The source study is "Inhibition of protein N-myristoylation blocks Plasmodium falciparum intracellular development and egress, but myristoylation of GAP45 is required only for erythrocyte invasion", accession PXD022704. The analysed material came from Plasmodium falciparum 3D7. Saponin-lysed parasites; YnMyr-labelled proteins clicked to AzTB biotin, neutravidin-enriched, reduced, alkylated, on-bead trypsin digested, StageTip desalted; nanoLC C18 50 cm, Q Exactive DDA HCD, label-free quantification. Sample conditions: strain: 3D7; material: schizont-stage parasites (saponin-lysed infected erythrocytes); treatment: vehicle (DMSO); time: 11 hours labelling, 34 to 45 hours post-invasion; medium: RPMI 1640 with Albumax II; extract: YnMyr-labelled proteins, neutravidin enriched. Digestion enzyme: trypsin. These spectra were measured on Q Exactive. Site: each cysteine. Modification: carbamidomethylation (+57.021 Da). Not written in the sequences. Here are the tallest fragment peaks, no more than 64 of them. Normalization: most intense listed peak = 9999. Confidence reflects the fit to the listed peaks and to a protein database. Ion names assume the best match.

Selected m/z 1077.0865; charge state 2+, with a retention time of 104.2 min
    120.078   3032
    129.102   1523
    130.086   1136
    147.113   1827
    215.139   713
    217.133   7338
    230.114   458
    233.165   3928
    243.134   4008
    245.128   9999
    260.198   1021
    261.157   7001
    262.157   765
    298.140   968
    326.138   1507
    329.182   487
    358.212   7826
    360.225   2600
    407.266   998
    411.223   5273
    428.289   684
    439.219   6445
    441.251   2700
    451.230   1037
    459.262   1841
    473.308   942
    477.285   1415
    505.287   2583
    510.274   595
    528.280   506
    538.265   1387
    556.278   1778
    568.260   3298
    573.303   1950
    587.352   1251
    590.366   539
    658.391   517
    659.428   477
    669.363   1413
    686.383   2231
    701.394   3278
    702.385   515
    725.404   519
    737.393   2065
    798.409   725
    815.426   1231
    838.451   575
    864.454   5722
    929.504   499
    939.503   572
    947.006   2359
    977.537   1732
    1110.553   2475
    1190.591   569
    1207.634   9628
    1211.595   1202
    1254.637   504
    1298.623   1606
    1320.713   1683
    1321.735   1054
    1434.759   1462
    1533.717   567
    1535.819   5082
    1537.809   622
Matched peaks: 147.113 -> y1+, 360.225 -> y3+, 473.308 -> y4+, 587.352 -> y5+, 701.394 -> y6+, 864.454 -> y7+, 977.537 -> y8+, 1207.634 -> y10+, 1320.713 -> y11+, 1434.759 -> y12+, 1535.819 -> y13+, 947.006 -> y16++, 261.157 -> b2+, 358.212 -> b3+, 505.287 -> b4+, 129.102 -> y1-H2O+, 130.086 -> y1-NH3+, 1190.591 -> y10-NH3+, 929.504 -> b8-NH3+, 233.165 -> a2+, 477.285 -> a4+, 215.139 -> internal LT, 217.133 -> internal PF-CO, 243.134 -> internal IE, 245.128 -> internal PF, 329.182 -> internal LTN, 459.262 -> internal PFLT, 573.303 -> internal PFLTN, 686.383 -> internal PFLTNI, 120.078 -> imm. F
Possible peptides: {"FLPFLTNIETLYNNLVNK": 0.99}
PTMs: none
Calculated mass: 2152.1568 Da
Error: +0.7 ppm
Explained intensity: 67%
Bonds covered: 14 of 17
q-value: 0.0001
Order not fixed by the main ion series: F1-L2, E9-T10, V16-N17